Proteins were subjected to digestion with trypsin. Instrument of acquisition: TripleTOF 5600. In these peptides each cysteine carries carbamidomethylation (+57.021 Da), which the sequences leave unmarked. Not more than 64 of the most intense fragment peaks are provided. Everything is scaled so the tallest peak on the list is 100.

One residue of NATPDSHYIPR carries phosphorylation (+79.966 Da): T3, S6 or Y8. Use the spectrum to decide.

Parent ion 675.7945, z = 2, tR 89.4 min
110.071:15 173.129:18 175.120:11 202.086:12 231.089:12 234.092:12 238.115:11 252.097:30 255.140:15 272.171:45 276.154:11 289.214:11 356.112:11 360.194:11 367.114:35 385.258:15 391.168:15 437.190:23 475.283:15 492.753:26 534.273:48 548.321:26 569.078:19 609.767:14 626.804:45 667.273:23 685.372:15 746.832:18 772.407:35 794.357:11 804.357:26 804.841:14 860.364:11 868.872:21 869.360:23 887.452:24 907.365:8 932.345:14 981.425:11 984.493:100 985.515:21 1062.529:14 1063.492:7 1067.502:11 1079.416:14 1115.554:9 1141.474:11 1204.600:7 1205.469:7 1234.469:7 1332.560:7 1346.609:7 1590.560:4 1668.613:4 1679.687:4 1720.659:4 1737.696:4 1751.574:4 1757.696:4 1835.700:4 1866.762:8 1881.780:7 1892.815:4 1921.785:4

Placement on T3 fits y_8^2+ at 492.753, y_6 at 772.407 and y_8 at 984.493; placement on S6 does not. Evidence: y_8^2+ at 492.753, y_6 at 772.407 and y_8 at 984.493. Fits T3. Does not fit Y8. NAT[Phospho]PDSHYIPR, with T3 as the site.

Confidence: high, 99%
Assignments: immonium H at 110.071, y_1 at 175.120, y_2 at 272.171, y_3 at 385.258, y_8^2+ at 492.753, y_9-98^2+ at 534.273, y_4 at 548.321, y_10-18^2+ at 609.767, p-98^2+ at 626.804, p-17^2+ at 667.273, y_5 at 685.372, y_6 at 772.407, y_7 at 887.452, b_9-98 at 981.425, y_8 at 984.493, b_9 at 1079.416